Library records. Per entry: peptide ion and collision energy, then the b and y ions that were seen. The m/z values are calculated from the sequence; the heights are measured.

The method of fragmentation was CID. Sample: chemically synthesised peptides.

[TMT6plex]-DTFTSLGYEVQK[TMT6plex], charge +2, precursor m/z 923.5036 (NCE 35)
345.197 : 27 [b1], 376.276 : 33 [y1], 446.245 : 16 [b2], 504.334 : 38 [y2], 576.827 : 3 [y8(2+)], 593.313 : 36 [b3], 603.403 : 48 [y3], 627.351 : 1 [y9(2+)], 694.361 : 26 [b4], 732.445 : 34 [y4],
751.409 : 7 [y11(2+)], 781.393 : 48 [b5], 894.477 : 49 [b6], 895.509 : 50 [y5], 951.498 : 28 [b7], 952.530 : 100 [y6], 1065.614 : 34 [y7], 1114.562 : 22 [b8], 1152.646 : 36 [y8], 1243.604 : 47 [b9],
1253.694 : 32 [y9], 1342.673 : 29 [b10], 1400.762 : 18 [y10], 1470.731 : 20 [b11], 1501.810 : 15 [y11]

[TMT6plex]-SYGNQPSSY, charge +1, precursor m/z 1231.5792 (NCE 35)
453.198 : 7 [y4], 651.330 : 10 [b4], 779.389 : 100 [b5], 876.441 : 2 [b6], 963.473 : 15 [b7], 1050.505 : 40 [b8]

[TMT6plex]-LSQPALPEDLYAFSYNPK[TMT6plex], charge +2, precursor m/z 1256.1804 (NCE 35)
376.276 : 5 [y1], 430.286 : 9 [b2], 473.328 : 49 [y2], 558.345 : 44 [b3], 587.371 : 14 [y3], 655.398 : 6 [b4], 726.435 : 46 [b5], 750.435 : 10 [y4], 836.925 : 4 [y12(2+)], 837.467 : 27 [y5],
839.519 : 85 [b6], 936.572 : 1 [b7], 977.512 : 3 [y15(2+)], 984.535 : 22 [y6], 1055.572 : 21 [y7], 1065.614 : 8 [b8], 1180.641 : 41 [b9], 1218.636 : 13 [y8], 1293.725 : 9 [b10], 1331.720 : 45 [y9],
1446.747 : 10 [y10], 1456.788 : 11 [b11], 1527.826 : 12 [b12], 1575.789 : 3 [y11], 1672.842 : 100 [y12], 1674.894 : 18 [b13], 1761.926 : 5 [b14], 1785.926 : 8 [y13], 1856.963 : 2 [y14], 1924.989 : 4 [b15],
1954.016 : 31 [y15]

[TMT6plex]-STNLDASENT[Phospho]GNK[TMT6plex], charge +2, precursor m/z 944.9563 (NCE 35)
317.202 : 3 [b1], 376.276 : 14 [y1], 418.250 : 1 [b2], 486.223 : 1 [y6(2+)], 490.319 : 5 [y2], 529.740 : 2 [y7(2+)], 532.293 : 9 [b3], 547.340 : 57 [y3], 565.258 : 3 [y8(2+)], 622.771 : 1 [y9(2+)],
645.377 : 11 [b4], 679.314 : 2 [y10(2+)], 728.354 : 3 [y4], 760.404 : 100 [b5], 786.859 : 2 [y12(2+)], 831.441 : 18 [b6], 842.397 : 10 [y5], 918.473 : 13 [b7], 1047.516 : 18 [b8], 1058.472 : 7 [y7],
1129.509 : 40 [y8], 1161.558 : 10 [b9], 1244.536 : 67 [y9], 1357.620 : 3 [y10], 1399.594 : 1 [b11], 1471.663 : 2 [y11], 1513.637 : 5 [b12], 1572.710 : 1 [y12]